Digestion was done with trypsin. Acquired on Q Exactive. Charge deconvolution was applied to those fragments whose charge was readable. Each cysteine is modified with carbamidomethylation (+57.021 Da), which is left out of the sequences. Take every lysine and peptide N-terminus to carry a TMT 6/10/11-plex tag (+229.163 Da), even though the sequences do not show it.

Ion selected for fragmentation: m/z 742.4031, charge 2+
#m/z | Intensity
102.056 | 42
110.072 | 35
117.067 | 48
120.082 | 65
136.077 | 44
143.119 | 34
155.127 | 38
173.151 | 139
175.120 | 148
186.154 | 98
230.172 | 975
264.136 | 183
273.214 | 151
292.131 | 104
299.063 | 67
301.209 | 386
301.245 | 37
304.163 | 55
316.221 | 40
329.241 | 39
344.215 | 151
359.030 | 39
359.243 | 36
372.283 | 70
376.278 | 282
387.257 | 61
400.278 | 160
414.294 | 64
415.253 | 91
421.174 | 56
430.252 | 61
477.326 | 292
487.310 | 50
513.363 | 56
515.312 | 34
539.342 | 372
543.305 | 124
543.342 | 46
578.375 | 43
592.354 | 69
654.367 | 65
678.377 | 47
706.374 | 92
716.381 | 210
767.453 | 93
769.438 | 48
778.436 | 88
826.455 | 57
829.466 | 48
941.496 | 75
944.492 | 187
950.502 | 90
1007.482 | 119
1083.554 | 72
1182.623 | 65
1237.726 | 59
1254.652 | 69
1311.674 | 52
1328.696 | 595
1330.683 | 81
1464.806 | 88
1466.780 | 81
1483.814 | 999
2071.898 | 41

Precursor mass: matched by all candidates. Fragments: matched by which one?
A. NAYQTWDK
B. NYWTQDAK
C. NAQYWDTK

Choice C, NAQYWDTK.

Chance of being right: 0.99
Matched peaks: Y immonium 136.08, intact tag 230.17, a(1) 316.22, b(1) 344.22, y(1) 376.28, a(2) 387.26, b(2) 415.25, y(2) 477.33, a(3) 515.31, y(3) 592.35, a(4) 678.38, b(4) 706.37, y(4) 778.44, y(5) 941.50, b(6) 1007.48